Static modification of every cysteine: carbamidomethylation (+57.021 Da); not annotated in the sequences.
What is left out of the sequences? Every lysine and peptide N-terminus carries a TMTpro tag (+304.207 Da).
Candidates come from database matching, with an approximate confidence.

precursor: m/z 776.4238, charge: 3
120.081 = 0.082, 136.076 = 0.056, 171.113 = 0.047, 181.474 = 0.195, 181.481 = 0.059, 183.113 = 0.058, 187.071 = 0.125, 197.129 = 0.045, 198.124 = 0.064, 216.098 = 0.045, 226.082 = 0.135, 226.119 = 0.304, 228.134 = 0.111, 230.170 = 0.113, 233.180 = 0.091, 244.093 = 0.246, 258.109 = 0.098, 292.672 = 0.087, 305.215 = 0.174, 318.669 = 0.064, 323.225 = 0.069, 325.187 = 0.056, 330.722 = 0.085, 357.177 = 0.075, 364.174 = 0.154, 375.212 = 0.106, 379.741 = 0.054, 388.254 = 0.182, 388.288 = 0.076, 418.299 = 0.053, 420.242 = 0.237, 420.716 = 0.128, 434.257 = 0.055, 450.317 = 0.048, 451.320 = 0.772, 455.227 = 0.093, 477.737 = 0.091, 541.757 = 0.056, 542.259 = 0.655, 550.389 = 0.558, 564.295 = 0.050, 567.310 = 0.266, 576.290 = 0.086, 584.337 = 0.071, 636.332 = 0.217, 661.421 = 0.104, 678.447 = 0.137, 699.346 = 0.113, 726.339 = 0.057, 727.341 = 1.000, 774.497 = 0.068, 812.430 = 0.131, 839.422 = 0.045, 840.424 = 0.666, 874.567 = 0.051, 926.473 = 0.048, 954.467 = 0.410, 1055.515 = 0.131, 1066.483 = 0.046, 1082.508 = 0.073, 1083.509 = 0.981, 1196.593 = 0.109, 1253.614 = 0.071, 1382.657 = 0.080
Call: DFCLNEIGEAVPQVK
Posterior probability: 99%
Formula: C91[13C]14H169N21[15N]4O31S; Precursor error: +0.3 ppm; Backbone bonds with an ion: 14 of 14; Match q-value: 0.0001; Protein match: G protein-coupled receptor kinase 3 (Grk3, Q3UYH7); Location: 70-84; Species: Mus musculus; Order not fixed by the main ion series: none
Explained peaks: 120.081 (F immonium); 171.113 (int(IG)); 187.071 (int(GE)); 197.129 (int(VP)); 198.124 (int(PQ-CO)); 216.098 (int(NE-CO)); 226.082 (int(NE-H2O)); 226.119 (int(PQ)); 228.134 (int(LN)); 244.093 (int(NE)); 258.109 (int(GEA)); 305.215 (tag ion); 325.187 (int(VPQ)); 357.177 (int(LNE)); 379.741 (y4-NH3++); 388.254 (y4++); 420.242 (b1); 451.320 (y1); 550.389 (y2); 567.310 (b2); 661.421 (y3-NH3); 678.447 (y3); 699.346 (a3); 727.341 (b3); 812.430 (a4); 840.424 (b4); 874.567 (y5); 926.473 (a5); 954.467 (b5); 1055.515 (a6); 1066.483 (b6-NH3); 1083.509 (b6); 1196.593 (b7); 1253.614 (b8); 1382.657 (b9)

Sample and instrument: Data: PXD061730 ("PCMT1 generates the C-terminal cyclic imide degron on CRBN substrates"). The study's record names Homo sapiens and Mus musculus. The digesting enzyme was trypsin. Measured on Orbitrap Eclipse (HCD).